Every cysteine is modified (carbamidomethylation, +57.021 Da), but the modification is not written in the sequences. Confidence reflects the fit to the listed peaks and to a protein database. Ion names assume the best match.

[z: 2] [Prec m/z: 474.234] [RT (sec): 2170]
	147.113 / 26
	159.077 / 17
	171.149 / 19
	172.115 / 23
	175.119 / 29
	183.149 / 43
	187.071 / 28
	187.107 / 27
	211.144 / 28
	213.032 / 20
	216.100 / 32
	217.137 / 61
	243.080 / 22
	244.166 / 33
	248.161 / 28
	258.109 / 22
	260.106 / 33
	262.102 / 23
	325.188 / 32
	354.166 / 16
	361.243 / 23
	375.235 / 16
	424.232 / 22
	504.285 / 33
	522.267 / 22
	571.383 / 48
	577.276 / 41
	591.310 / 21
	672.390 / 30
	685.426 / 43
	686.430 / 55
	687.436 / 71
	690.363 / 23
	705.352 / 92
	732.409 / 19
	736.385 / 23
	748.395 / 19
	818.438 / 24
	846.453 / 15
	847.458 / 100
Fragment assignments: {"175.119": "y1 +R", "577.276": "y5", "690.363": "y6 +L", "187.071": "b2 +DA", "258.109": "b3 +A", "159.077": "a2"}
Peptide call: DAALMEAAR (prob. 90%)
Molecular formula: C38H66N12O14S; Calculated monoisotopic mass: 946.4542 Da; Intensity explained: 12%; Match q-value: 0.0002; Observed mass: 946.453 Da

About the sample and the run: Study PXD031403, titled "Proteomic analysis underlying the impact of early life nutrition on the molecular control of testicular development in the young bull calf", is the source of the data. Origin (species): Bos taurus. Sample details: material: testes parenchyma. The proteins were cleaved with trypsin. The mass spectrometer used was Q Exactive, with HCD as the fragmentation method.